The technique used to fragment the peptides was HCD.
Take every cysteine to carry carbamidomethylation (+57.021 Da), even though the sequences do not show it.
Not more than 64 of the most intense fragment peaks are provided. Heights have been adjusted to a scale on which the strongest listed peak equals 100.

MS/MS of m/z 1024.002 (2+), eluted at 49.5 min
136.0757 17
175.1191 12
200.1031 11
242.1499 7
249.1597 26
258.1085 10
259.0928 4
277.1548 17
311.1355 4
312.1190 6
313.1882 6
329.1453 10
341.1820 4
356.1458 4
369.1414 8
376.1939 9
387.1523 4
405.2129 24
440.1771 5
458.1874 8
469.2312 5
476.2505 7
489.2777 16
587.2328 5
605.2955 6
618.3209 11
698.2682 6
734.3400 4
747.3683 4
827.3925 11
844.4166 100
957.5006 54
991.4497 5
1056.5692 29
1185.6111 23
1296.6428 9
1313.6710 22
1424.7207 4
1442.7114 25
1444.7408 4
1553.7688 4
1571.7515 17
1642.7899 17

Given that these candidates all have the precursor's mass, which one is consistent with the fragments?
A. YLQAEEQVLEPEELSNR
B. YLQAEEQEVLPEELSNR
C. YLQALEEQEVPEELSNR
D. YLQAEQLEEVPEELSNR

B (YLQAEEQEVLPEELSNR).

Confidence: confident
Fragment ions: 136.0757: imm(Y), 175.1191: y1, 200.1031: internal QA, 242.1499: internal LQ, 249.1597: a2, 258.1085: internal EQ, 259.0928: internal EE, 277.1548: b2, 311.1355: internal QAE-18, 313.1882: internal LQA, 329.1453: internal QAE, 356.1458: internal PEE, 369.1414: internal EEQ-18, 376.1939: y3, 387.1523: internal EEQ, 405.2129: b3, 458.1874: internal QAEE, 469.2312: internal LPEE, 476.2505: b4, 489.2777: y4, 605.2955: b5, 618.3209: y5, 734.3400: b6, 747.3683: y6, 827.3925: y7-17, 844.4166: y7, 957.5006: y8, 1056.5692: y9, 1185.6111: y10, 1296.6428: y11-17, 1313.6710: y11, 1442.7114: y12, 1571.7515: y13, 1642.7899: y14